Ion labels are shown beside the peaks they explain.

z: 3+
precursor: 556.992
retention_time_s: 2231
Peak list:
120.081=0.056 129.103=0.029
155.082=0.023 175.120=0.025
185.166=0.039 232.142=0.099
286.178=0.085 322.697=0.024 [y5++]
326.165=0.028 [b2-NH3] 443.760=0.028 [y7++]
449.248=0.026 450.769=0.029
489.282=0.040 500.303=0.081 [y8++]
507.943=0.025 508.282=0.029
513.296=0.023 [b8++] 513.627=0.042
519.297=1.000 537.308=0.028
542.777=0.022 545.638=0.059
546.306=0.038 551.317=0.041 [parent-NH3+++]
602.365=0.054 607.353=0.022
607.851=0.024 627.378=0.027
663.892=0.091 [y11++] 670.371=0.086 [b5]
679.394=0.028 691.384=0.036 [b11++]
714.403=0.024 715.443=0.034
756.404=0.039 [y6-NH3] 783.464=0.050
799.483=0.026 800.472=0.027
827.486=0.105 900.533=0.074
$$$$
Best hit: WRVVEILERAERI
Conf.: 90%
Close rivals: none found
Modifications: none; Cleavages seen: 5 of 12; Measured neutral mass: 1667.954 Da; Stretches of unproven order: W1-R2, V3-E5, L7-E8, R9-E11, R12-I13

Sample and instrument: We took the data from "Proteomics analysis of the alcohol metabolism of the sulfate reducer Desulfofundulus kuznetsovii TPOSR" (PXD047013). The analysed material came from Desulfofundulus sp. TPOSR. Cleaved with trypsin. Recorded with HCD fragmentation (instrument: Orbitrap Exploris 480).